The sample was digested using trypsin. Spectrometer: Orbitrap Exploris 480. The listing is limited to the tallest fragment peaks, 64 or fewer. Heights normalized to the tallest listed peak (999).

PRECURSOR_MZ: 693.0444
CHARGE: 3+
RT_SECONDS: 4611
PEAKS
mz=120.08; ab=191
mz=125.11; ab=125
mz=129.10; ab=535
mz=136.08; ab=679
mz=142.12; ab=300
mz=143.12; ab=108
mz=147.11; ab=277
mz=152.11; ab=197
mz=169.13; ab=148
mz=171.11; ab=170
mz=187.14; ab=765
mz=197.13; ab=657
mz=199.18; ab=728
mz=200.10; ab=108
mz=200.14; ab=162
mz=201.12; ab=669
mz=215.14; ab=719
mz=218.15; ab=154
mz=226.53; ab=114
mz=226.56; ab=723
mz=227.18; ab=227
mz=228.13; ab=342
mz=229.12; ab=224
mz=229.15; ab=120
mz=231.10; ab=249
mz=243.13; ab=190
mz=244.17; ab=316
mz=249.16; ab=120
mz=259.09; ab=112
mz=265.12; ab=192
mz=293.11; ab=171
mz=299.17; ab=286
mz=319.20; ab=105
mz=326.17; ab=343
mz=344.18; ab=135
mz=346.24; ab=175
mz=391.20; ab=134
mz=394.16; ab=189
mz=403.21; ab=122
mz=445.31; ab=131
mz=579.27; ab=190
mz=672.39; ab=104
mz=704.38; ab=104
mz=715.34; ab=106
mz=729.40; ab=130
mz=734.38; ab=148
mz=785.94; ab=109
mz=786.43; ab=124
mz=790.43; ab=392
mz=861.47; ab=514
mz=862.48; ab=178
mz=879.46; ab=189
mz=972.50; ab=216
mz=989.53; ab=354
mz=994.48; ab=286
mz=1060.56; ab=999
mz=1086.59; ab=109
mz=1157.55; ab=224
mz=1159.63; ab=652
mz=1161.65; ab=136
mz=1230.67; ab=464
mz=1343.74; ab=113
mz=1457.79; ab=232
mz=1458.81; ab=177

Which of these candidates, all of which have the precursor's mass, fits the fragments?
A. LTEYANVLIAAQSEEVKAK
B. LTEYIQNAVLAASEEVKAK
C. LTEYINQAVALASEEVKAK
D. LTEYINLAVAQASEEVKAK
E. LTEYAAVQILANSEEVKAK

LTEYINLAVAQASEEVKAK, choice D. Matching b and y ions: 11 for A, 11 for B, 14 for C, 18 for D and 9 for E.

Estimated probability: 0.99
Peak identities: 129.10 [y1-H2O], 136.08 [imm(Y)], 143.12 [internal AV-CO], 147.11 [y1], 171.11 [internal AV], 187.14 [a2], 197.13 [b2-H2O], 200.10 [internal AQ], 200.14 [y2-H2O], 201.12 [y2-NH3], 215.14 [b2], 218.15 [y2], 228.13 [internal IN], 229.12 [internal EV], 231.10 [internal TE], 259.09 [internal EE], 265.12 [internal EY-CO], 293.11 [internal EY], 299.17 [internal NLA], 326.17 [b3-H2O], 344.18 [b3], 346.24 [y3], 391.20 [internal YIN], 394.16 [internal TEY], 445.31 [y4], 672.39 [y13++], 729.40 [y14++], 734.38 [b6], 785.94 [y15++], 790.43 [y7], 861.47 [y8], 972.50 [y9-NH3], 989.53 [y9], 1060.56 [y10], 1159.63 [y11], 1230.67 [y12], 1343.74 [y13], 1457.79 [y14]